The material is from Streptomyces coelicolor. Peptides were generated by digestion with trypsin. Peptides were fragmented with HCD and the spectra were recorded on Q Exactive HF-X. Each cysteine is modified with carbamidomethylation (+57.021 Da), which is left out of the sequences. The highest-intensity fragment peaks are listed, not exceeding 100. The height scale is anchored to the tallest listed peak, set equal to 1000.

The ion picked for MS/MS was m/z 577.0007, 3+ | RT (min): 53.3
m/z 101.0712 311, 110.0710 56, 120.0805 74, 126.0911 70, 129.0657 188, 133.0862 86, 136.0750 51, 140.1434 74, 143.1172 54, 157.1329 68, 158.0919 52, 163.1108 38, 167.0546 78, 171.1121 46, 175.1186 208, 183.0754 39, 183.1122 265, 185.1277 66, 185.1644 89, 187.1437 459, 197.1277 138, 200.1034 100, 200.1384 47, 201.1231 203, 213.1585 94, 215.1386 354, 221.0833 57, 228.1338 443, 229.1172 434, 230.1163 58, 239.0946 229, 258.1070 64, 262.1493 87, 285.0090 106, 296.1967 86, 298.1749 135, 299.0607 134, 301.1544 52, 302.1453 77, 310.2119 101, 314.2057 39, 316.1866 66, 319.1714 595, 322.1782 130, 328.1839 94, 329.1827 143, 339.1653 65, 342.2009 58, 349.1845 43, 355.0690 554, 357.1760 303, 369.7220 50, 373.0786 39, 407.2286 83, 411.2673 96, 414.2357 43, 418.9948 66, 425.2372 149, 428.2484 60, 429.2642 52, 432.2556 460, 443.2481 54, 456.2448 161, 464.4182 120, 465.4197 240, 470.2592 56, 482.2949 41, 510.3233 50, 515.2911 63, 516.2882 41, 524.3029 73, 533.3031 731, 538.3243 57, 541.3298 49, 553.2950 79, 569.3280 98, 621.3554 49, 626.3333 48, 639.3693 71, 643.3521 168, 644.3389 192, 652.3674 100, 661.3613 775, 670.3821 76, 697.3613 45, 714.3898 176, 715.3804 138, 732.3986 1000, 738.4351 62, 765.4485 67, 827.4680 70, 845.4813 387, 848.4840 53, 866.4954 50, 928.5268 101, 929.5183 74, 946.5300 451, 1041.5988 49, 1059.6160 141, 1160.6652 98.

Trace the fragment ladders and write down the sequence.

Charge 3+ and m/z 577.0007 put the neutral mass of the precursor at 1727.980 Da.

y ions read from the C-terminal end; the starting point is water plus a proton (19.018):
y1 175.1186: +156.1008 = R
y2 262.1493: +87.0307 = S
y3 319.1714: +57.0221 = G
y4 432.2556: +113.0842 = L/I
y5 533.3031: +101.0475 = T
y6 661.3613: +128.0582 = Q
y7 732.3986: +71.0373 = A
y8 845.4813: +113.0827 = L/I
y9 946.5300: +101.0487 = T
y10 1059.6160: +113.0860 = L/I
y11 1160.6652: +101.0492 = T
From the last y ion to the intact peptide (MH+): 568.32 = a stretch of undetermined residues

b series (read from the N-terminus; start 1.007, a proton):
b 129.0657: +128.0584 = a gap that could be Q, or A + G
b 228.1338: +99.0681 = V
b 357.1760: +129.0422 = E
b 456.2448: +99.0688 = V
b 569.3280: +113.0832 = L/I
b 670.3821: +101.0541 = T

So far the sequence reads <gap 128.0584>VEVLTLTLAQTLGSR, with masses in place of the unread parts. Mass does not tell L from I, so L stands for either.

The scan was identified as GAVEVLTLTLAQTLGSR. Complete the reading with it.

Gap 128.0584 -> GA (128.059)
Whole peptide: calculated 1727.978 Da, measured 1727.980.

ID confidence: near certain
Fragment assignments:
| m/z | ion |
|---|---|
| 101.0712 | a2 |
| 129.0657 | b2 |
| 143.1172 | AV-CO internal |
| 157.1329 | LA-CO internal |
| 158.0919 | y1-NH3 |
| 171.1121 | AV internal |
| 175.1186 | y1 |
| 185.1277 | LA internal |
| 185.1644 | VL-CO internal |
| 187.1437 | LT-CO internal |
| 197.1277 | LT-H2O internal |
| 200.1034 | AQ internal |
| 200.1384 | a3 |
| 201.1231 | VE-CO internal |
| 213.1585 | VL internal |
| 215.1386 | LT internal |
| 228.1338 | b3 |
| 229.1172 | VE internal |
| 262.1493 | y2 |
| 296.1967 | VLT-H2O internal |
| 298.1749 | TLT-H2O internal |
| 302.1453 | y3-NH3 |
| 314.2057 | VLT internal |
| 316.1866 | TLT internal |
| 319.1714 | y3 |
| 322.1782 | y6-H2O^2 |
| 328.1839 | VEV internal |
| 329.1827 | a4 |
| 339.1653 | b4-H2O |
| 342.2009 | EVL internal |
| 357.1760 | b4 |
| 414.2357 | y8-H2O^2 |
| 428.2484 | a5 |
| 432.2556 | y4 |
| 443.2481 | EVLT internal |
| 456.2448 | b5 |
| 515.2911 | y5-H2O |
| 533.3031 | y5 |
| 541.3298 | a6 |
| 569.3280 | b6 |
| 643.3521 | y6-H2O |
| 644.3389 | y6-NH3 |
| 652.3674 | b7-H2O |
| 661.3613 | y6 |
| 670.3821 | b7 |
| 714.3898 | y7-H2O |
| 732.3986 | y7 |
| 765.4485 | b8-H2O |
| 827.4680 | y8-H2O |
| 845.4813 | y8 |
| 866.4954 | b9-H2O |
| 928.5268 | y9-H2O |
| 946.5300 | y9 |
| 1041.5988 | y10-H2O |
| 1059.6160 | y10 |
| 1160.6652 | y11 |